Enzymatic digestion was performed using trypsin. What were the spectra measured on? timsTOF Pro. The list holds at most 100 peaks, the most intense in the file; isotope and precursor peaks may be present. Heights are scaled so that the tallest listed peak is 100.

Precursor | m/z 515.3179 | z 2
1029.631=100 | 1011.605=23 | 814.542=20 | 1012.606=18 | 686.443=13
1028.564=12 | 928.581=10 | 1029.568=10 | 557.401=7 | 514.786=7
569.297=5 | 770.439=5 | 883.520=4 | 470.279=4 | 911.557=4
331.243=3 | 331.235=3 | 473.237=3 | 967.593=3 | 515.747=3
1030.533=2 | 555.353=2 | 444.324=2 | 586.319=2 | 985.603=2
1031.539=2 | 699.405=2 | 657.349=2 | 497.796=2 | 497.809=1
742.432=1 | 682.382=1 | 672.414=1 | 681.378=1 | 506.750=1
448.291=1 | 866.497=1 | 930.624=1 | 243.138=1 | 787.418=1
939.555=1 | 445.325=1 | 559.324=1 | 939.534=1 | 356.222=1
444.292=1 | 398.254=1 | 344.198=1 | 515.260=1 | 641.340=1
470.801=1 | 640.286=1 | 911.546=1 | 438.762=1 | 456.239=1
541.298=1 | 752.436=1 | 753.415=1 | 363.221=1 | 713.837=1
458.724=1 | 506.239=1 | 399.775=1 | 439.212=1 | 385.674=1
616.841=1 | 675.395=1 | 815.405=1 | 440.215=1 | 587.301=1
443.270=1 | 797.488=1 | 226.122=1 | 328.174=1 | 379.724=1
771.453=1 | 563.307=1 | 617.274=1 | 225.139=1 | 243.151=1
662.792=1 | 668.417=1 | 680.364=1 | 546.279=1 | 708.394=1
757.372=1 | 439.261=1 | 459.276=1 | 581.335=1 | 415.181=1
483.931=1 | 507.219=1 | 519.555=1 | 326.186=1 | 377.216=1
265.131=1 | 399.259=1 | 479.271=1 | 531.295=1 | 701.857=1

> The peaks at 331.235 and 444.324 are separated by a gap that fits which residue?
Delta = 113.089; match: leucine or isoleucine (L/I) (residue mass 113.084).

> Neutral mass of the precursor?
The neutral mass is 1028.621 Da, from (m/z − 1.00728) × 2.

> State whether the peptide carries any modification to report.
Nope.

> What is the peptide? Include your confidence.
1. TNKEIIAIK | 99%

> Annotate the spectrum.
326.186,b3-H2O+
331.235,y3+
344.198,b3+
377.216,b7-NH3++
444.324,y4+
445.325,y4+ isotope
473.237,b4+
557.401,y5+
569.297,b5-NH3+
586.319,b5+
682.382,b6-NH3+
686.443,y6+
699.405,b6+
752.436,b7-H2O+
753.415,b7-NH3+
770.439,b7+
814.542,y7+
866.497,b8-NH3+
883.520,b8+
911.557,y8-NH3+
928.581,y8+
1029.631,parent+

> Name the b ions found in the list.
b3, b4, b5, b6, b7 and b8.